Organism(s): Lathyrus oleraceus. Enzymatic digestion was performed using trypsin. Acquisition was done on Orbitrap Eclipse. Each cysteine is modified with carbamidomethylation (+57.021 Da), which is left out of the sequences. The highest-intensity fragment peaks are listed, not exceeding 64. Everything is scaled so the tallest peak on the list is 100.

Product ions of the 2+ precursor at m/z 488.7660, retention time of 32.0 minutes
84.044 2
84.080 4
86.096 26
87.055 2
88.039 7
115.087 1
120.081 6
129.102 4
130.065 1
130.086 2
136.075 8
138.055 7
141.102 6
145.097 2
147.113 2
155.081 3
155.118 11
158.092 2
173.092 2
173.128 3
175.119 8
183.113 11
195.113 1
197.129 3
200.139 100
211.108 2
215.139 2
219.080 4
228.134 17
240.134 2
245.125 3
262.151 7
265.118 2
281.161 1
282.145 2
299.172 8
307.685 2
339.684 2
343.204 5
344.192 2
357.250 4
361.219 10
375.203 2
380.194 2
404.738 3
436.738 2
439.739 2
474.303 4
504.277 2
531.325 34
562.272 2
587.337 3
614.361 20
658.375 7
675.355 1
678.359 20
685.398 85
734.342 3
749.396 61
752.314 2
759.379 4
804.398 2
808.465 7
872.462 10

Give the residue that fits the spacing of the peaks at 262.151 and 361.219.
The spacing comes out at 99.068. That corresponds to valine (V), residue mass 99.068.

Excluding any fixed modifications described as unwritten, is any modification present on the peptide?
Yes, list oxidation on M4.

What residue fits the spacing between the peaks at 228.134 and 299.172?
The gap equals 71.038 and corresponds to alanine (A), which has a residue mass of 71.037.

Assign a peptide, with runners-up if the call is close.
{"NIAM(ox)GIVSR": "confident"}

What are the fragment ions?
y1 175.119 | y2 262.151 | y3 361.219 | y4 474.303 | y5 531.325 | y6 678.359 | y6++ 339.684 | y7 749.396 | y7++ 375.203 | b2 228.134 | b3 299.172 | y1-NH3 158.092 | y2-NH3 245.125 | y3-NH3 344.192 | y6-CH4SO 614.361 | y6-CH4SO++ 307.685 | y7-CH4SO 685.398 | y7-CH4SO++ 343.204 | b2-NH3 211.108 | b3-H2O 281.161 | b3-NH3 282.145 | a1 87.055 | a2 200.139 | int. AM(ox) 219.080 | L/I immonium 86.096

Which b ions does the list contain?
b2 and b3.

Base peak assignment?
Identity of m/z 200.139: a2 - the first 2 residues (NI), charge 1+, minus CO.

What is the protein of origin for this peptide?
Protein abci12 (KIW84_014985, A0A9D5H001, Pisum sativum), residues 316 to 324; it is shared, with other genes numbering 1.

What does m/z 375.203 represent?
The ion y7++ accounts for m/z 375.203: the last 7 residues (AMGIVSR), charge 2+.